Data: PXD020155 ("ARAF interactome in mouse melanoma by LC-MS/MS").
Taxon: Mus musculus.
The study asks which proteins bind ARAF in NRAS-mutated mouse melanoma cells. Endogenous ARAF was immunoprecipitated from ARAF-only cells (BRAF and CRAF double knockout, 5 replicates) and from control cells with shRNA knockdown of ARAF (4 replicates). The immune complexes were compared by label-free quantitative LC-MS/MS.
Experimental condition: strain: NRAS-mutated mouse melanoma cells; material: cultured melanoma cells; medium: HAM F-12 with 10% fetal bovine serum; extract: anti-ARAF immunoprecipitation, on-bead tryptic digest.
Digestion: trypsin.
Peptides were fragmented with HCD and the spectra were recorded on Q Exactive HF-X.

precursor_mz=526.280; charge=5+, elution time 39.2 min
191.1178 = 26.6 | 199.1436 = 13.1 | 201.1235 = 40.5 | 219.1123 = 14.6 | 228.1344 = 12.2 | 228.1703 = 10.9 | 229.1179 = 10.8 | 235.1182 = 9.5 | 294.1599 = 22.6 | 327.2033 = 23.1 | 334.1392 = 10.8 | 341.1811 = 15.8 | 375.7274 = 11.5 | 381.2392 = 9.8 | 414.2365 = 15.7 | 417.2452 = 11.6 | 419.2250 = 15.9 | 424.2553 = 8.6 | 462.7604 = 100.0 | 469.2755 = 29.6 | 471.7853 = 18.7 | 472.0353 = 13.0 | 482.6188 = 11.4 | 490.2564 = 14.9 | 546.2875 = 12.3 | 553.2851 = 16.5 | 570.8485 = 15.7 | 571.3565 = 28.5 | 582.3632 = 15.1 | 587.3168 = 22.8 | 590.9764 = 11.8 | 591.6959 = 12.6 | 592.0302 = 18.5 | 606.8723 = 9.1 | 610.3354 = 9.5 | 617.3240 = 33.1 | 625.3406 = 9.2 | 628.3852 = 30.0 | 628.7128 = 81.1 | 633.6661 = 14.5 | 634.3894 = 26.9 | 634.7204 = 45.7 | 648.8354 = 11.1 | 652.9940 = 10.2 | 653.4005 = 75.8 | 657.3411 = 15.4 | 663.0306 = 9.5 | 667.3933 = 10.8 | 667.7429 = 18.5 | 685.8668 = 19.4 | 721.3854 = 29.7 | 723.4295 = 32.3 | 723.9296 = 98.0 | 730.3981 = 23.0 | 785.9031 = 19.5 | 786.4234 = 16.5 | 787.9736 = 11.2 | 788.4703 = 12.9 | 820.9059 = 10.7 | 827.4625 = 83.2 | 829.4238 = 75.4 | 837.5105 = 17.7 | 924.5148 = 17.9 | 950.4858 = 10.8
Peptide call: TTIDRAKPVWYAGRDPAAAPATGNK 0.90
Modified residues: none | Matched intensity: 11% | Bonds covered: 7 of 24 | Species: Mus musculus | Precursor neutral mass: 2626.364 Da | Order not fixed by the main ion series: T1-R5, A6-Y11, A12-G13, R14-A17, A19-P20, T22-K25
Interpreted peaks: b5^2 294.16; y4 419.23; y5 490.26; b5 587.32; b17^3 633.67; y14^2 648.84; b18^3 657.34; b13-18^2 721.39; b13^2 730.40